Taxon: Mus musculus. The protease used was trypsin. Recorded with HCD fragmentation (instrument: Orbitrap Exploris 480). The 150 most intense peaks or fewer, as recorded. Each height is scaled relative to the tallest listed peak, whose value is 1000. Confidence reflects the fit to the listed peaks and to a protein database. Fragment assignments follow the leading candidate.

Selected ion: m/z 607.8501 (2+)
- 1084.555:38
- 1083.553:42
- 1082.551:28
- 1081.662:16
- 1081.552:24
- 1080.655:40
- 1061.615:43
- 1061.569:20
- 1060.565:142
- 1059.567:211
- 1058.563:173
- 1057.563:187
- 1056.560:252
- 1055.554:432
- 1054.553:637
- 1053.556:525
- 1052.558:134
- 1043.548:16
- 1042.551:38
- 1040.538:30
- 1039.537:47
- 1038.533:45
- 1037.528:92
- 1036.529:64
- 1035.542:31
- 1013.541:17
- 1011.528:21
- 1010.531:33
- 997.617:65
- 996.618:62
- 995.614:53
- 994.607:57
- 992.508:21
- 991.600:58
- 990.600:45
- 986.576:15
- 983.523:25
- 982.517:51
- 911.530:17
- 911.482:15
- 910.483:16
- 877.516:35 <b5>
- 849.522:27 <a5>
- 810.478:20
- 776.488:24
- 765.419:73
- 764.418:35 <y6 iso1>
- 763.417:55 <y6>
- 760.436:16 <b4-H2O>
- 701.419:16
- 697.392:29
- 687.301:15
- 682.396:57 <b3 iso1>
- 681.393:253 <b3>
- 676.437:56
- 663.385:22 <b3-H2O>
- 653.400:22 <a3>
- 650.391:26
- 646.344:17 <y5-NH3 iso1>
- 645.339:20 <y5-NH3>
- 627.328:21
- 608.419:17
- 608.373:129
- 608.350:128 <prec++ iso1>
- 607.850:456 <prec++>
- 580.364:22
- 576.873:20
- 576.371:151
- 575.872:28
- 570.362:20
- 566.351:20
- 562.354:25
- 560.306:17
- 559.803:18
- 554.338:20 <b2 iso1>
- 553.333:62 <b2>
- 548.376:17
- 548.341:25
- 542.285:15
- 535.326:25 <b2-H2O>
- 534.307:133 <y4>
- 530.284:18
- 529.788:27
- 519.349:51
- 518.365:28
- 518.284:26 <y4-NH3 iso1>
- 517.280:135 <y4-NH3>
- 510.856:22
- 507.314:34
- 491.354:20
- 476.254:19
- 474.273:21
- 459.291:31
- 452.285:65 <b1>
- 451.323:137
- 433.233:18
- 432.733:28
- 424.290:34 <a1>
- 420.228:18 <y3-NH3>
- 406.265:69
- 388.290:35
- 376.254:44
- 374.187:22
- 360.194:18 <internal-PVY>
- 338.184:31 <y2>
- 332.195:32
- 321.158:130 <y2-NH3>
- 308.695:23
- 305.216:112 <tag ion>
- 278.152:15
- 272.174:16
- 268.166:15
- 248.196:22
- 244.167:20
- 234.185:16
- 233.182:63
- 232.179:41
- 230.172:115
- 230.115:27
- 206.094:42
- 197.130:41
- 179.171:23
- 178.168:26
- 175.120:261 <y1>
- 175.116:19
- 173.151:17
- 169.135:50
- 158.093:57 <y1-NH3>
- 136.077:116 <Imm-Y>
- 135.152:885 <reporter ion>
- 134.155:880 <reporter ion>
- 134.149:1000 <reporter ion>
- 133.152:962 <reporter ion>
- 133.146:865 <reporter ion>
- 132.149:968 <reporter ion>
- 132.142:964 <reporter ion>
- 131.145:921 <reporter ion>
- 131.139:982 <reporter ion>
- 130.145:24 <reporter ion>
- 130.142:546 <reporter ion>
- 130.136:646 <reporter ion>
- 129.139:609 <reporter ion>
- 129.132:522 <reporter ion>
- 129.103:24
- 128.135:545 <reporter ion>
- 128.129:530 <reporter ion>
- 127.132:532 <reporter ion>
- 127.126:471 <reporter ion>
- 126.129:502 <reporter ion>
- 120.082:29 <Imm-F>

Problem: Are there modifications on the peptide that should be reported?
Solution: Yes. On the peptide: a TMTpro tag on the N-terminus.

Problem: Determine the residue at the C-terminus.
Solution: The residue is arginine (R).

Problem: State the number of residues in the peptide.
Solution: Peptide length = 7 residues.

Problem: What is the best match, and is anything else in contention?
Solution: (tmtpro)-FTQPVYR (almost certain, 98%)

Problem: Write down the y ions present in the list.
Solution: y1, y2, y4 and y6.